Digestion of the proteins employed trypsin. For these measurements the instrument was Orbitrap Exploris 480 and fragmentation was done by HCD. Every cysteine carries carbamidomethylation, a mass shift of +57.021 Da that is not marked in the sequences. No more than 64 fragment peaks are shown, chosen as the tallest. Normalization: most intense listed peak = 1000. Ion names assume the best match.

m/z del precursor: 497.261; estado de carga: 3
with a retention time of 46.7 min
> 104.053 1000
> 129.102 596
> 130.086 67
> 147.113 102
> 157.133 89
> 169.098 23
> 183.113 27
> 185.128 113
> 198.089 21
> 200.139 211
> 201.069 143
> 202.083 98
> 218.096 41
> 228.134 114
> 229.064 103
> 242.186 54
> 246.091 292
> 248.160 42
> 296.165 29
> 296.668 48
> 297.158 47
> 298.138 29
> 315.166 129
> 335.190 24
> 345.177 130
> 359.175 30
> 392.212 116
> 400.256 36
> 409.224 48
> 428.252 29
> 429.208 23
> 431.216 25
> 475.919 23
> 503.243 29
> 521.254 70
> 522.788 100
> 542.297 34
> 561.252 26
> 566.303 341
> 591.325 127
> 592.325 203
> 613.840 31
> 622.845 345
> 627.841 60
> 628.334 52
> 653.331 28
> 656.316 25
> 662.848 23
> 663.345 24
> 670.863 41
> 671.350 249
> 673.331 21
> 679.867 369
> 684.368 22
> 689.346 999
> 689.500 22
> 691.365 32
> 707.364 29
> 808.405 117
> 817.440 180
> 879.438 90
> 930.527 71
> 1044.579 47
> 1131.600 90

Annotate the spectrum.
147.11 = y1 +K | 248.16 = y2 +T | 335.19 = y3 +S | 392.21 = y4 +G | 521.25 = y5 +E | 689.35 = y7 +PA | 345.18 = y7^2 | 817.44 = y8 +K | 409.22 = y8^2 | 930.53 = y9 +L | 522.79 = y10^2 +N | 1131.60 = y11 +S | 566.30 = y11^2 | 622.85 = y12^2 +L | 679.87 = y13^2 +N | 246.09 = b2 +MN | 359.18 = b3 +L | 673.33 = b6 +SNL | 129.10 = y1-H2O | 130.09 = y1-NH3 | 503.24 = y5-H2O | 613.84 = y12-H2O^2 | 670.86 = y13-H2O^2 | 671.35 = y13-NH3^2 | 229.06 = b2-NH3 | 218.10 = a2 | 169.10 = internal PA | 200.14 = internal NL-CO | 202.08 = internal SN | 228.13 = internal NL | 242.19 = internal LK | 297.16 = internal NLS-H2O | 298.14 = internal PAE | 315.17 = internal NLS | 428.25 = internal LSNL | 429.21 = internal NLSN | 104.05 = imm. M

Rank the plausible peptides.
1) MNLSNLKPAEGSTK (very high, 99%)

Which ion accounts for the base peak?
The signal at m/z 104.053 corresponds to imm. M, namely the immonium ion of methionine.